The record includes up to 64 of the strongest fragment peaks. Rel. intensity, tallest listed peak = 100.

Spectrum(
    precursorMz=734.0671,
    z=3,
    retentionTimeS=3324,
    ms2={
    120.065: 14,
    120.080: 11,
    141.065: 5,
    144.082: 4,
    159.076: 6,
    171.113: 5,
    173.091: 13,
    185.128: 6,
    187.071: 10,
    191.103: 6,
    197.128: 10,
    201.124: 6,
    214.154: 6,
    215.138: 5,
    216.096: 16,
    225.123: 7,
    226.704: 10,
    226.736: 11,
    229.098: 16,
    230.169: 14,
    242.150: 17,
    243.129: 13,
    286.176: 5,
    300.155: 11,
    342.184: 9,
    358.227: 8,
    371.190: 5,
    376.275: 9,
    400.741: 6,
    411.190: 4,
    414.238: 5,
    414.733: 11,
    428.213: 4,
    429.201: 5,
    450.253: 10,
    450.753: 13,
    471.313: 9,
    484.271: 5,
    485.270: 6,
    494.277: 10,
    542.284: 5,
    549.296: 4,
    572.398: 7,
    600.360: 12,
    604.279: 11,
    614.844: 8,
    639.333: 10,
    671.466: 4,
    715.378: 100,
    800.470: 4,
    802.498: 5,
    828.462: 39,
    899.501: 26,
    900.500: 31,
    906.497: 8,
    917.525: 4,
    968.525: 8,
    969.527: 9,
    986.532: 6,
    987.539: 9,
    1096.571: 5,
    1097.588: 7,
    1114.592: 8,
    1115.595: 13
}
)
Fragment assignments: 120.065 y1, 141.065 internal AS-H2O, 159.076 internal AS, 171.113 internal LG, 173.091 y2-H2O, 185.128 internal IA, 187.071 internal GE, 191.103 y2, 214.154 internal QL-CO, 215.138 internal LE-CO, 216.096 internal SQ, 225.123 internal LE-H2O, 230.169 intact tag, 242.150 internal QL, 243.129 internal LE, 286.176 y3-H2O, 300.155 internal DIA, 358.227 b1, 371.190 internal QLE, 414.238 y4-H2O, 428.213 internal GEIQ, 429.201 internal EDIA, 471.313 b2, 484.271 internal QLEL, 600.360 b3, 715.378 b4, 800.470 a5, 828.462 b5, 899.501 b6, 968.525 b7-H2O, 969.527 b7-H2O isotope, 986.532 b7, 1096.571 b8-H2O, 1114.592 b8
Ranked matches:
1) (tmt)-QLEDIASQLELGEIQLAT, high
Calculated mass: 2199.1837 Da
Matched intensity: 61%
Backbone bonds with an ion: 10 of 17
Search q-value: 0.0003
From protein: ATP synthase subunit delta, chloroplastic (ATPD, Q9SSS9)
Position in protein: 217-234
Organism: Arabidopsis thaliana
Precursor neutral mass: 2199.179 Da

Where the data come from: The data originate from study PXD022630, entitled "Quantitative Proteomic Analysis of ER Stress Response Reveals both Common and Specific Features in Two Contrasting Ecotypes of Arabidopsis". In terms of species, the sample is from Arabidopsis thaliana. Recorded for this sample: material: whole seedlings. Digested with trypsin. Acquisition: HCD on Q Exactive.